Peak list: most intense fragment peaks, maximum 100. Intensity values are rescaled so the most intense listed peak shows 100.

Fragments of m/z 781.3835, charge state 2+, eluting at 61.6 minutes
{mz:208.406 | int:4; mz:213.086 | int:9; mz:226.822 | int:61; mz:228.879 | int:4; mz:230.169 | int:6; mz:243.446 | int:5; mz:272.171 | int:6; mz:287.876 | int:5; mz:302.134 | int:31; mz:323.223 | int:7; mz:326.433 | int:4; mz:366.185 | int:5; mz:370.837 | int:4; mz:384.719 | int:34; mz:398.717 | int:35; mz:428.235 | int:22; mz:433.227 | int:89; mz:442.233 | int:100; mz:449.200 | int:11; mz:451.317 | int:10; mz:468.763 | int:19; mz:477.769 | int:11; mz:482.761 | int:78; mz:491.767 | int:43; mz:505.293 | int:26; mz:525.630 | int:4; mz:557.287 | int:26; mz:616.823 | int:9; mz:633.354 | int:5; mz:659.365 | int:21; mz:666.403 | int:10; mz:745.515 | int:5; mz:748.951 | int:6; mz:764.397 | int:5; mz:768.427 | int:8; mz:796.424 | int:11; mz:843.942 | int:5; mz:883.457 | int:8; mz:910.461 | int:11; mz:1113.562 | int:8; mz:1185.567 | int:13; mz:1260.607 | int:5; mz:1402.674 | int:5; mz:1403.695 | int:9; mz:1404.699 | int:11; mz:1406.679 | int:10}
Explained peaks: {"y3 +PDA": 302.13, "y4 +F": 449.20, "b2 +(+304.21)-EA": 505.29, "b4 +PG": 659.37, "b5 +H": 796.42, "b6 +S": 883.46, "b6²⁺": 442.23, "b7²⁺ +V": 491.77, "b8 +M": 1113.56, "b8²⁺": 557.29, "b6-H2O²⁺": 433.23, "b7-H2O²⁺": 482.76, "a5": 768.43, "int PD": 213.09}
Interpretation: (+304.21)-EAPGHSVMFPDA - 99%
PTMs: a TMTpro tag on the N-terminus | Monoisotopic mass: 1560.7567 Da | Mass error: -2.7 ppm | Backbone bonds with an ion: 7 of 11 | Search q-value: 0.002 | Precursor neutral mass: 1560.752 Da

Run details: Protease used: trypsin. These spectra were measured on Orbitrap Fusion Lumos.